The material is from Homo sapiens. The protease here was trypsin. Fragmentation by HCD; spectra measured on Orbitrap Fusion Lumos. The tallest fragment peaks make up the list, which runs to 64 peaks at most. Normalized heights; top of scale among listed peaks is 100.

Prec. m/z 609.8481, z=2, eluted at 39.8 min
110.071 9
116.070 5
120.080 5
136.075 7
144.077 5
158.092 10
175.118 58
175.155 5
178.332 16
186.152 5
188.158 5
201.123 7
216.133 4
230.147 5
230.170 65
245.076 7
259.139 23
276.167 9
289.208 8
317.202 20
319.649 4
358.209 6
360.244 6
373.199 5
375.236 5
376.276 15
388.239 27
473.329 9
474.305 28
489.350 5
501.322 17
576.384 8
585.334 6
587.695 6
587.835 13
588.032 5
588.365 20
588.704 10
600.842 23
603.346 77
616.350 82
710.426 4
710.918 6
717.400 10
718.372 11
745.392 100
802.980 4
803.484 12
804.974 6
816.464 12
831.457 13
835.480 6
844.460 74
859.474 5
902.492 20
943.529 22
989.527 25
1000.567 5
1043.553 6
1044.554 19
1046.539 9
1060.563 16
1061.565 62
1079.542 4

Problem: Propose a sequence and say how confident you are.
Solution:
  (tmt)-SAIN(deam)EVVTR - 99%

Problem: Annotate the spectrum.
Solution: y1-NH3 = 158.092; y1 = 175.118; internal-VT = 201.123; whole tag = 230.170; internal-N(deam)E = 245.076; y2-NH3 = 259.139; y2 = 276.167; a1 = 289.208; b1 = 317.202; y3-NH3 = 358.209; a2 = 360.244; y3 = 375.236; b2 = 388.239; a3 = 473.329; y4 = 474.305; b3 = 501.322; y5-H2O = 585.334; precursor-H2O++ = 600.842; y5 = 603.346; b4 = 616.350; a5 = 717.400; y6 = 718.372; b5 = 745.392; a6 = 816.464; y7 = 831.457; b6 = 844.460; y8 = 902.492; b7 = 943.529